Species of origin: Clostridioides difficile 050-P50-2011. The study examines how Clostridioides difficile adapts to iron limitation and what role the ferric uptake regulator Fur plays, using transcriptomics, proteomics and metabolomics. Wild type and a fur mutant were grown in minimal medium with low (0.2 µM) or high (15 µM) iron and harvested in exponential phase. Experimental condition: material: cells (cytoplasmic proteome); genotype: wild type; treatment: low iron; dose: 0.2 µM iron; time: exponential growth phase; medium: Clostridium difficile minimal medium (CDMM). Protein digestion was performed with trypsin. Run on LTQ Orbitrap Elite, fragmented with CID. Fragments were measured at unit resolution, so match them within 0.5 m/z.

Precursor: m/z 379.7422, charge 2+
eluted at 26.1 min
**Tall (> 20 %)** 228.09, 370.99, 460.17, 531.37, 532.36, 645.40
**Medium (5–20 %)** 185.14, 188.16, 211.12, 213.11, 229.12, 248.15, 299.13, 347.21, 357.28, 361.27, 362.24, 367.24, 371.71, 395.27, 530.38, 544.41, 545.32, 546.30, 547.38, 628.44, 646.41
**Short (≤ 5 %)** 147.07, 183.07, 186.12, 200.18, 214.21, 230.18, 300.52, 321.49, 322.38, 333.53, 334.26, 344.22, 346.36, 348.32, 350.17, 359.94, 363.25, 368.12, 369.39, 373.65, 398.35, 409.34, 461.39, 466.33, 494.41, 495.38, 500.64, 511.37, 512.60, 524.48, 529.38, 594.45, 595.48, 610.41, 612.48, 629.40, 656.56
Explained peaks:
y1: 147.07
y2: 248.15
y3: 347.21
y4: 460.17
y5: 531.37
y6: 645.40
b2: 228.09
b3: 299.13
b5: 511.37
y6-NH3: 628.44
b2-NH3: 211.12
b4-NH3: 395.27
a2: 200.18
precursor-H2O++: 370.99
precursor-NH3++: 371.71
y5 isotope: 532.36
y6-NH3 isotope: 629.40
y6 isotope: 646.41
Suggested sequence: INALVTK
Reliability: 0.99
Other possibilities: -
Mods: none
Chemical formula: C34H63N9O10
Intensity explained: 67%
Residues whose order the peaks leave open: none